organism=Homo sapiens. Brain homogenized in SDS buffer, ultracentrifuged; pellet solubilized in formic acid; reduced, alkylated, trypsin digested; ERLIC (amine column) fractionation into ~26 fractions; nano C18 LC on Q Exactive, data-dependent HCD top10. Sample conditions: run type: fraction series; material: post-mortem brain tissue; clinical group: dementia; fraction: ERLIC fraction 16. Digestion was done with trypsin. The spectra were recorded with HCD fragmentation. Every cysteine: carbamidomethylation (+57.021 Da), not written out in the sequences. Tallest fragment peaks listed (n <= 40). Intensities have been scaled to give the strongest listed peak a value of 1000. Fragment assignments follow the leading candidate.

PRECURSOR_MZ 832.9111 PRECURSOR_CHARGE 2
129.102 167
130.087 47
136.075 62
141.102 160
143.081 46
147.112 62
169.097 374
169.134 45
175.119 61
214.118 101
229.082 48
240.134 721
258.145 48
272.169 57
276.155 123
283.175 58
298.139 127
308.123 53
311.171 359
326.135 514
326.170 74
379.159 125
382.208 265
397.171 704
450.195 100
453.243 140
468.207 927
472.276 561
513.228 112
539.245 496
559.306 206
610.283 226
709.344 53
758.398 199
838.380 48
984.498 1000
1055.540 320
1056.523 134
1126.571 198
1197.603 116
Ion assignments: 147.112 y1 +K | 276.155 y2 +E | 472.276 y4 +PV | 559.306 y5 +S | 758.398 y8 +AGA | 984.498 y10 +PE | 1055.540 y11 +A | 1126.571 y12 +A | 1197.603 y13 +A | 229.082 b2 +(ac)-GE | 326.135 b3 +P | 397.171 b4 +A | 468.207 b5 +A | 539.245 b6 +A | 610.283 b7 +A | 129.102 y1-H2O | 130.087 y1-NH3 | 258.145 y2-H2O | 308.123 b3-H2O | 379.159 b4-H2O | 450.195 b5-H2O | 298.139 a3 | 141.102 internal PA-CO | 143.081 internal AA | 169.097 internal PA | 214.118 internal AAA | 240.134 internal PAA | 311.171 internal PAAA | 326.170 internal PVE | 382.208 internal PAAAA | 453.243 internal PAAAAA | 513.228 internal PEAGAS
ID: (ac)-GEPAAAAAPEAGASPVEK
Certainty: 99%
Elemental formula: C71H113N19O27
Error: +1.4 ppm
Intensity explained: 94%
From protein: Myristoylated alanine-rich C-kinase substrate (MARCKS, P29966)
Position in protein: 88-105
Observed mass: 1663.808 Da
Order not shown by the fragments: G1-E2, P9-E10, A11-A13, P15-V16